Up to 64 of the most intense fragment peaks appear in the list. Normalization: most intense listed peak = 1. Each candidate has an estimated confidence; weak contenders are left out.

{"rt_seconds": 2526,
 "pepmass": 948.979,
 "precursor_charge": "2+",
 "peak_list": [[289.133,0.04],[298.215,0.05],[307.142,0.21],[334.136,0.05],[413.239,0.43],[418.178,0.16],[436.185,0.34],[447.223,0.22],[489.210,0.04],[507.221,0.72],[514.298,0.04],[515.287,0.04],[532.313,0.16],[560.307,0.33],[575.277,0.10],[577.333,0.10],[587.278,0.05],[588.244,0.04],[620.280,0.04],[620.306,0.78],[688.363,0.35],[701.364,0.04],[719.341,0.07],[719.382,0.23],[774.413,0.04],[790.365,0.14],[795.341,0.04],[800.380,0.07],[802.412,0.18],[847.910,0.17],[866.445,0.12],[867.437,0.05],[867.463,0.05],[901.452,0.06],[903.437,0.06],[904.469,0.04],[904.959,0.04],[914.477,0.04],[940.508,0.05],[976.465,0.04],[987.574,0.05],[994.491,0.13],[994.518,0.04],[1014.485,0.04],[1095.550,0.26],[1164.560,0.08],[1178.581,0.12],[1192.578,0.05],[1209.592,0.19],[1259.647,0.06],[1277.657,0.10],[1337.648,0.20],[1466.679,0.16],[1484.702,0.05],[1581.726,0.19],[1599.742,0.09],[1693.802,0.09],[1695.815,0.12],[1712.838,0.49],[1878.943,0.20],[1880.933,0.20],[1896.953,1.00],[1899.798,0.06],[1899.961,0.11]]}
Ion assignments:
307.142 y2 +C(+57.02)K
436.185 y3 +E
507.221 y4 +A
620.306 y5 +L
719.382 y6 +V
866.445 y7 +F
994.491 y8 +Q
1095.550 y9 +T
1209.592 y10 +N
1337.648 y11 +Q
1484.702 y12 +F
1599.742 y13 +D
800.380 y13++
1712.838 y14 +I
298.215 b3 +AII
413.239 b4 +D
560.307 b5 +F
688.363 b6 +Q
802.412 b7 +N
1178.581 b10 +TQF
1277.657 b11 +V
289.133 y2-H2O
418.178 y3-H2O
489.210 y4-H2O
701.364 y6-H2O
1192.578 y10-NH3
1581.726 y13-H2O
1695.815 y14-NH3
847.910 y14-H2O++
904.469 y15-H2O++
904.959 y15-NH3++
1014.485 b9-NH3
1259.647 b11-H2O
532.313 a5
774.413 a7
1896.953 parent
Candidate: AIIDFQNTQFVLAEC(+57.02)K - confident, 99%
Modifications: carbamidomethylation on C15 | Backbone bonds with an ion: 13 of 15 | Protein match: Acyl-[acyl-carrier-protein] dehydrogenase MbtN (CCNA_00077, A0A0H3C2N9) | Location: 288-303 | Species: Caulobacter vibrioides | Measured neutral mass: 1895.943 Da

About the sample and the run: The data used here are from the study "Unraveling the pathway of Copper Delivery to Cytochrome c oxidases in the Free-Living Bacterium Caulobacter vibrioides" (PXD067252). The sample analysed here came from Caulobacter vibrioides NA1000. Enzyme: trypsin. Instrument: timsTOF Pro.